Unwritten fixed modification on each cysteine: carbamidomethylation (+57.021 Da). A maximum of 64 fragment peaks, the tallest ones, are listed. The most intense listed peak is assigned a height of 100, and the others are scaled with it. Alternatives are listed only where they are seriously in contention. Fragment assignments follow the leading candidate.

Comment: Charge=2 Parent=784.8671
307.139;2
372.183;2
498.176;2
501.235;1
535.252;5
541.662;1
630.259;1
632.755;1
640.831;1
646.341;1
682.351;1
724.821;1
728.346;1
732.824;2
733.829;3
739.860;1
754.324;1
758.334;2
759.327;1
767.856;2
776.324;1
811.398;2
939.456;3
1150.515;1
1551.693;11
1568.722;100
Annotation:
ion	m/z
y2 +CK	307.14
y4 +DL	535.25
y6 +YL	811.40
y7 +Q	939.46
b3 +NKE	372.18
b4 +E	501.24
b6 +EQ	758.33
parent	1568.72
Plausible peptides:
1. NKEEEQYLDLCK	90%
PTMs: only the fixed ones | Elemental formula: C66H105N17O25S | Precursor mass error: +0.5 ppm | Matched intensity: 77% | Bonds covered: 6 of 11 | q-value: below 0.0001 | Order not shown by the fragments: N1-E3, Y7-L8, D9-L10, C11-K12

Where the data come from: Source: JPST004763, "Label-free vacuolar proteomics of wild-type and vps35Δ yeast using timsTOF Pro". The sample was sourced from Saccharomyces cerevisiae. Recorded for this sample: strain: BY4741; material: isolated vacuoles; genotype: vps35 deletion; time: stationary phase. The digest was prepared with trypsin. Acquisition was done on timsTOF Pro.